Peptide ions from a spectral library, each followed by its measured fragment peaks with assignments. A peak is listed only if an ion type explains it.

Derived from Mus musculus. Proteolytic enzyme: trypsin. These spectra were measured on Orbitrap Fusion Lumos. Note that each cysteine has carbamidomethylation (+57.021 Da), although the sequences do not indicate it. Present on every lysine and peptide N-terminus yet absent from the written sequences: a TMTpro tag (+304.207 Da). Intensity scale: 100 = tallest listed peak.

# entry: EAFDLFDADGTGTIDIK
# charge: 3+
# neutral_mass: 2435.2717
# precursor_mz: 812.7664
Ion m/z	Rel. Int.	annotation
120.081	59	imm(F)
159.078	13	internal GT
263.104	12	internal FD
434.257	19	b1
451.322	68	y1
505.301	25	b2
564.407	26	y2
652.357	16	b3
679.438	37	y3
767.396	100	b4
792.519	11	y4
880.477	48	b5
//
Reliability: 99%

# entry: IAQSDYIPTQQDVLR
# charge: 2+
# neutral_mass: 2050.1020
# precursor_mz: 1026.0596
Ion m/z	Rel. Int.	annotation
175.120	40	y1
271.180	5	y2-NH3
288.207	7	y2
305.216	40	intact tag
309.156	5	internal PTQ-H2O
327.170	6	internal PTQ
387.273	42	y3
390.305	50	a1
418.301	100	b1
455.226	6	internal PTQQ
489.338	26	b2
502.305	7	y4
570.256	18	internal PTQQD
617.394	13	b3
669.323	8	internal PTQQDV
704.432	5	b4
758.421	5	y6
819.456	35	b5
939.492	13	y8-NH3
956.520	42	y8
982.523	27	b6
1069.617	7	y9
1070.614	8	y9 isotope
1095.602	14	b7
1096.608	15	b7 isotope
1232.672	30	y10
//
Reliability: 99%

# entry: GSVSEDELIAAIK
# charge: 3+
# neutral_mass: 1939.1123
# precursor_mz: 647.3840
Ion m/z	Rel. Int.	annotation
102.056	24	imm(E)
185.131	8	internal IA
245.078	32	internal ED
305.216	20	intact tag
332.112	13	internal SED
449.273	12	b2
451.322	80	y1
548.338	53	b3
564.407	39	y2
635.452	22	y3
706.477	41	y4
764.422	25	b5
879.442	43	b6
1008.482	100	b7
1121.564	39	b8
//
Reliability: 99%

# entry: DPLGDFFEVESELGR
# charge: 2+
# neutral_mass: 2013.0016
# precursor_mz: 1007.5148
Ion m/z	Rel. Int.	annotation
120.081	15	imm(F)
175.120	13	y1
305.218	9	intact tag
345.229	12	y3
383.195	15	internal PLGD
420.243	66	b1
561.298	35	y5
789.413	21	y7
802.427	22	b5
949.489	9	b6
1065.525	9	y9
1096.581	9	b7
1212.599	51	y10
1327.614	9	y11
1384.654	11	y12
1594.794	100	y14
//
Reliability: 99%